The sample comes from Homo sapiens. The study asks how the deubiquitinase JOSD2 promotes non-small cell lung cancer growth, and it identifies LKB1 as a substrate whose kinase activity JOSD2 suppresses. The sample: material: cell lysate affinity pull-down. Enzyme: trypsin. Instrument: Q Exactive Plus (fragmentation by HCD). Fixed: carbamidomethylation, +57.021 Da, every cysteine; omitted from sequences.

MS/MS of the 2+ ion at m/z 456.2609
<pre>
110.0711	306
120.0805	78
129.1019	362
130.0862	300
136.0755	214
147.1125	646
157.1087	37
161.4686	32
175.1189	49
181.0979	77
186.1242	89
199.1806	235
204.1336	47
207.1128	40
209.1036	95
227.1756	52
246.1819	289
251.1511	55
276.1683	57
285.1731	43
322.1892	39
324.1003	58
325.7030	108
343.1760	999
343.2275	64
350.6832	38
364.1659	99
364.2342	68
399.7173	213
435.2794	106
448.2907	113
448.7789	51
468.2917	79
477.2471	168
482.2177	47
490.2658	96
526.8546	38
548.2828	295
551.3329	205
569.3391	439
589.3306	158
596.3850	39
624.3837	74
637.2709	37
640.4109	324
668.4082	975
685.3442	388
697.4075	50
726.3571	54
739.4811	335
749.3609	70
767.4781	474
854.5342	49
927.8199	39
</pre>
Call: ILHALCGK
Confidence: 99%
Formula: C40H70N12O10S | Calculated mass: 910.5059 Da | Error: +1.5 ppm | Share of listed intensity explained: 47% | Backbone bonds with an ion: 7 of 7 | From protein: Bromodomain adjacent to zinc finger domain protein 1A (BAZ1A, Q9NRL2) | Order not fixed by the main ion series: none
Peak labels:
<pre>
110.0711	306 imm(H)
120.0805	78 none
129.1019	362 y1-H2O
130.0862	300 y1-NH3
136.0755	214 none
147.1125	646 y1
157.1087	37 none
161.4686	32 none
175.1189	49 none
181.0979	77 none
186.1242	89 y2-H2O
199.1806	235 a2
204.1336	47 y2
207.1128	40 none
209.1036	95 internal HA
227.1756	52 b2
246.1819	289 none
251.1511	55 internal LH
276.1683	57 none
285.1731	43 none
322.1892	39 internal LHA
324.1003	58 none
325.7030	108 none
343.1760	999 y6(2+)
343.2275	64 none
350.6832	38 none
364.1659	99 y3
364.2342	68 b3
399.7173	213 y7(2+)
435.2794	106 none
448.2907	113 none
448.7789	51 none
468.2917	79 none
477.2471	168 y4
482.2177	47 internal HALC
490.2658	96 none
526.8546	38 none
548.2828	295 y5
551.3329	205 none
569.3391	439 none
589.3306	158 none
596.3850	39 none
624.3837	74 none
637.2709	37 none
640.4109	324 none
668.4082	975 none
685.3442	388 y6
697.4075	50 none
726.3571	54 none
739.4811	335 none
749.3609	70 none
767.4781	474 none
854.5342	49 none
927.8199	39 none
</pre>